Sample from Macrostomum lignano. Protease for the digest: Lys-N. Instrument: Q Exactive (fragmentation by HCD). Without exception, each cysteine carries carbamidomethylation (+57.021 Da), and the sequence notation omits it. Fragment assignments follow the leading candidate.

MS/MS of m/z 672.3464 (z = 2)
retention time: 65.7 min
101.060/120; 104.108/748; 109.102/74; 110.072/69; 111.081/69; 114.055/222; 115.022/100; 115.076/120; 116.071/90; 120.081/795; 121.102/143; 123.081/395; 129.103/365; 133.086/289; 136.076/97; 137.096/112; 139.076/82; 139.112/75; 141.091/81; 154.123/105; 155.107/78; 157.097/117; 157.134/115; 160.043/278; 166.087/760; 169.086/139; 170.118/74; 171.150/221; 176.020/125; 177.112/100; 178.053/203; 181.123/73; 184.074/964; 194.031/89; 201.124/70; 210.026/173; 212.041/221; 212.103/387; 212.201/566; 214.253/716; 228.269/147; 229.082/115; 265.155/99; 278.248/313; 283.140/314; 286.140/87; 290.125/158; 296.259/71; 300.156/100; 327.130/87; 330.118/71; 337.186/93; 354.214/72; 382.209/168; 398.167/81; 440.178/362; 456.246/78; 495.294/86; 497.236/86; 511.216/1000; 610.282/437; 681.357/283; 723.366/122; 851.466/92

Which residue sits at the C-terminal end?
Phenylalanine, symbol F.

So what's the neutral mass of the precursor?
The m/z less the proton mass (1.00728), all multiplied by 2, is 1342.678 Da.

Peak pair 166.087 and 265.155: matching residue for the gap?
Observed 99.068, residue mass 99.068, matched to valine (V).

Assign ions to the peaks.
511.22: b5
120.08: Imm-F
166.09: y1
610.28: b6
440.18: b4
283.14: int. PNA
114.06: b1
382.21: int. PNAV
723.37: b7
229.08: b2
300.16: int. LAD
265.16: y2
327.13: int. DPN
286.14: int. DIG
495.29: int. PNAVL
398.17: int. DPNA

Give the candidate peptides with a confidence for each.
- [+42.0106]-ADPNAVLADIGVF	0.99